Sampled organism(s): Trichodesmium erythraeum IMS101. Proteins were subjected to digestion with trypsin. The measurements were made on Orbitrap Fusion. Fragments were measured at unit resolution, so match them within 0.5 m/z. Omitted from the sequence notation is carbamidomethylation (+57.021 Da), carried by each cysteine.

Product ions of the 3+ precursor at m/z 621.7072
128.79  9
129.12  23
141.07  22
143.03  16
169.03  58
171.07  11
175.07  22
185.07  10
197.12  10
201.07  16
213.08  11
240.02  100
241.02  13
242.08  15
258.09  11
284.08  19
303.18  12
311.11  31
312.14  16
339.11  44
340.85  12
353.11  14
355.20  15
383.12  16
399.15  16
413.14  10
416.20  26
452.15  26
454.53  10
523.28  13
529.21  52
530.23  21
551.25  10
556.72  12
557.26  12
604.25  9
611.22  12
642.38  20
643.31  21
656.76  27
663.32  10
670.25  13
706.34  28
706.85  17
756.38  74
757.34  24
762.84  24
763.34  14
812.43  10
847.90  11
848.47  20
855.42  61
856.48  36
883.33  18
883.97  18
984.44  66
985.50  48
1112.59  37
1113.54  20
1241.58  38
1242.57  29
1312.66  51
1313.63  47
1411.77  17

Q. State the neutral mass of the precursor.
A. Applying (m/z − 1.00728) × 3 yields 1862.100 Da.

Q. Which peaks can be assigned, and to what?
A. {"y1 +R": 175.07, "y2 +Q": 303.18, "y3 +L": 416.20, "y4 +I": 529.21, "y5 +I": 642.38, "y6 +N": 756.38, "y7 +V": 855.42, "y8 +E": 984.44, "y9 +K": 1112.59, "y9++": 557.26, "y10 +E": 1241.58, "y11 +A": 1312.66, "y11++": 656.76, "y12 +V": 1411.77, "y12++": 706.34, "y13++ +L": 762.84, "y14++ +V": 812.43, "y15++ +A": 848.47, "y16++ +A": 883.33, "b2 +PA": 169.03, "b3 +A": 240.02, "b4 +V": 339.11, "b5 +L": 452.15, "b6 +V": 551.25, "b12++": 611.22, "y3-NH3": 399.15, "b7-H2O": 604.25, "a2": 141.07, "a4": 311.11, "a6": 523.28, "y4 13C": 530.23, "y6 13C": 757.34, "y7 13C": 856.48, "y8 13C": 985.50, "y9 13C": 1113.54, "y10 13C": 1242.57, "y11 13C": 1313.63}

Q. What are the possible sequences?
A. PAAVLVAEKEVNIILQR - 99%

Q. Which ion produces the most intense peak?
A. m/z 240.02 represents b3, namely the first 3 residues (PAA), charge 1+.

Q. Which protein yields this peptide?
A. Diaminopimelate decarboxylase (lysA, Q112C4), residues 435 to 451.

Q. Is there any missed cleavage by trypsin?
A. Yes, 1: after K9.